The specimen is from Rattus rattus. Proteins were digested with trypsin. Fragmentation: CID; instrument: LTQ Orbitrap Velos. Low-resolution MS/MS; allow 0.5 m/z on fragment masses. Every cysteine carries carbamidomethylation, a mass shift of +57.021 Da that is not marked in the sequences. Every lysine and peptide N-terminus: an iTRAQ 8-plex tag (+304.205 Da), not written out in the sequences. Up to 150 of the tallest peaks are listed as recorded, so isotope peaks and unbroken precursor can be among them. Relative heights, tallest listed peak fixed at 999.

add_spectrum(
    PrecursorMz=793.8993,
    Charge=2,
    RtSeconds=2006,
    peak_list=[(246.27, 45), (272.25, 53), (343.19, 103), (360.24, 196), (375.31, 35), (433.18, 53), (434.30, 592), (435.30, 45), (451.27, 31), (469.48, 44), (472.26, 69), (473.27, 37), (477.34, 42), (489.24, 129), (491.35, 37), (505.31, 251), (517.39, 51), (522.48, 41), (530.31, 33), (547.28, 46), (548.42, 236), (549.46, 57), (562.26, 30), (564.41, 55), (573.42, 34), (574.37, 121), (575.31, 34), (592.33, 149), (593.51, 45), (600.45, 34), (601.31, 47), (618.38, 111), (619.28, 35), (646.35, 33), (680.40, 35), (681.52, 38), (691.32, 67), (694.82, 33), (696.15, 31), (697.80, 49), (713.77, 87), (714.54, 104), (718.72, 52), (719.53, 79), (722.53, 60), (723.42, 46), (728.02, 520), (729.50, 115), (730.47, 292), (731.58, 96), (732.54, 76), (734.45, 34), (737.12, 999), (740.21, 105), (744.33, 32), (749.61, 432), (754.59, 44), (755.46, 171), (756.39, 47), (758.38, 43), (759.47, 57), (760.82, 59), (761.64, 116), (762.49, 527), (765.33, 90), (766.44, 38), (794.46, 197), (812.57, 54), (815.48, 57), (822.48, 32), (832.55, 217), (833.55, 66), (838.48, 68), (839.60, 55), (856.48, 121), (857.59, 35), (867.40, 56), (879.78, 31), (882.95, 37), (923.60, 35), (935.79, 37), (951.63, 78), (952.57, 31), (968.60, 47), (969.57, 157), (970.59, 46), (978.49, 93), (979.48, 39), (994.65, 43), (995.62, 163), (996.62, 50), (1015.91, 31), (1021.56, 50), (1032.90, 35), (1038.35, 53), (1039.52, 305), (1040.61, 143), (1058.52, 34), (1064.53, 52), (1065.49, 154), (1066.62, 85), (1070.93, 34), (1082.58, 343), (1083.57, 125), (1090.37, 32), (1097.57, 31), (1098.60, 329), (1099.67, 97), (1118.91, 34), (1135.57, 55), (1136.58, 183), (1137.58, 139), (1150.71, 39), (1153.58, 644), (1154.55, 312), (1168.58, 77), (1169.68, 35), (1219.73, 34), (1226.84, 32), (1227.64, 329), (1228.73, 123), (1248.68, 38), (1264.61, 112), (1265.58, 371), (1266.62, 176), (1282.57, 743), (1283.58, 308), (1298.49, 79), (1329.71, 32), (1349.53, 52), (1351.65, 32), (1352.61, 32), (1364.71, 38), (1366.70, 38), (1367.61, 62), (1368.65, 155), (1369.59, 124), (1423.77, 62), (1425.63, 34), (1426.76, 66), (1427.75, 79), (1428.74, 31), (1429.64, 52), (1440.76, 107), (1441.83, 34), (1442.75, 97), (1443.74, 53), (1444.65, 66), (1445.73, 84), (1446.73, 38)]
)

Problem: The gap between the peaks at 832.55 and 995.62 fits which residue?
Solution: The two peaks differ by 163.07; this matches tyrosine (Y), residue mass 163.06.

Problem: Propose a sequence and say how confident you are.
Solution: {"EASYTLEEARN": "near certain, 99%"}

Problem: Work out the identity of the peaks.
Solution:
343.19  y3-NH3
360.24  y3
434.30  b1
435.30  b1 13C
472.26  y4-NH3
477.34  a2
489.24  y4
505.31  b2
564.41  a3
574.37  b3-H2O
575.31  b3-H2O 13C
592.33  b3
593.51  b3 13C
601.31  y5-NH3
618.38  y5
619.28  y5 13C
728.02  b10(2+)
755.46  b4
756.39  b4 13C
815.48  y7-NH3
832.55  y7
833.55  y7 13C
838.48  b5-H2O
856.48  b5
857.59  b5 13C
951.63  b6-H2O
952.57  b6-H2O 13C
969.57  b6
970.59  b6 13C
978.49  y8-NH3
979.48  y8-NH3 13C
995.62  y8
996.62  y8 13C
1064.53  y9-H2O
1065.49  y9-NH3
1066.62  y9-NH3 13C
1082.58  y9
1083.57  y9 13C
1098.60  b7
1099.67  b7 13C
1135.57  y10-H2O
1136.58  y10-NH3
1137.58  y10-NH3 13C
1153.58  y10
1154.55  y10 13C
1227.64  b8
1228.73  b8 13C

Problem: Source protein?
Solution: LINE-1 retrotransposable element ORF1 protein (Q6QI32, Rattus norvegicus), residues 627 to 637; it is shared, with other genes numbering 67.

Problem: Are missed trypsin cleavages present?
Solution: Count: 1. Location: after R10.